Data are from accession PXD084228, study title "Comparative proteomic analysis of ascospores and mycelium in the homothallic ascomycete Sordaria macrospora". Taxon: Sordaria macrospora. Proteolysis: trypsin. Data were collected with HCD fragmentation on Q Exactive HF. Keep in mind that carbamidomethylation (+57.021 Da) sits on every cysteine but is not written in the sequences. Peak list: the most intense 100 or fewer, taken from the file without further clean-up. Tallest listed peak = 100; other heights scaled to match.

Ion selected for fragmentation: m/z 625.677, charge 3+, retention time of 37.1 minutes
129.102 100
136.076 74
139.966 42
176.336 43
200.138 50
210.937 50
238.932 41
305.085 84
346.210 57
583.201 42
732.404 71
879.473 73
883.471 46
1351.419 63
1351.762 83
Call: KVTFNAAFIAETVHQAK (90%)
Modifications: none; Intensity explained: 43%; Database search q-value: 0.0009; Protein: Glutathione reductase (SMACR_04094, A0A8S8ZM05); Position in protein: 90-106; Residues the ladder does not order: K1-A7, A10-H14, Q15-K17
Identified fragments: 129.102 y1-H2O+, 200.138 y2-H2O+, 346.210 y3+, 732.404 b7+, 879.473 b8+, 883.471 y8+